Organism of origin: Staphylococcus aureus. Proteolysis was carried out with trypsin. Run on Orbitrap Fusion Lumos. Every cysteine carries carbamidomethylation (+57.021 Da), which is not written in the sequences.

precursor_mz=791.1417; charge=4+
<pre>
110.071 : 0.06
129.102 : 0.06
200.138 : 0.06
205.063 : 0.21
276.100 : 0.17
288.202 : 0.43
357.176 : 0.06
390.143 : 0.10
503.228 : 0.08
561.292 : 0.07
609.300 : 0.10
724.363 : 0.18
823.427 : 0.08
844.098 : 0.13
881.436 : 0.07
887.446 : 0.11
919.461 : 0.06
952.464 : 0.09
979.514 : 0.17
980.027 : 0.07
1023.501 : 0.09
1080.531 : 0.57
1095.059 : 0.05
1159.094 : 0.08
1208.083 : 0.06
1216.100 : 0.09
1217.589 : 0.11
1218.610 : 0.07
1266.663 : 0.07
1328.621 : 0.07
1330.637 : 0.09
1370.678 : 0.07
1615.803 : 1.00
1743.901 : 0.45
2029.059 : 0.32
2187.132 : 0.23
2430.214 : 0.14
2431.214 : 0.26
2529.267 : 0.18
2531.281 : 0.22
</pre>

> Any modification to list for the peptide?
Yes, it bears oxidation on M1.

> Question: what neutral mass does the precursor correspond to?
With 1.00728 as the proton mass, (m/z − 1.00728) × 4 = 3160.538 Da.

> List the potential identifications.
M[Oxidation]GANIEVDEGTATIKPSTLHGAEVYASDLR
Posterior probability: 0.99
Could also be: none close

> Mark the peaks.
mz,ion
110.07,imm H
205.06,b(2)
276.10,b(3)
288.20,y(2)
357.18,int. NIE
390.14,b(4)
503.23,b(5)
561.29,y(5)
609.30,y(11)++
724.36,y(6)
823.43,y(7)
844.10,y(24)+++
952.46,y(8)
979.51,y(18)++
1023.50,y(9)
1080.53,y(10)
1216.10,y(23)++
1217.59,y(11)
1615.80,y(15)
1743.90,y(16)
2029.06,y(19)
2187.13,y(21)
2431.21,y(23)

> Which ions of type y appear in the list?
y2, y5, y6, y7, y8, y9, y10, y11, y15, y16, y18, y19, y21, y23 and y24.

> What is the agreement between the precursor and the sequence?
Calculated m/z 791.1409 implies an error of +1.0 ppm.

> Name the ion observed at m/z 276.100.
m/z: 276.100 | Ion: b(3) | Description: the first 3 residues (MGA), charge 1+

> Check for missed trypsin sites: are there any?
None.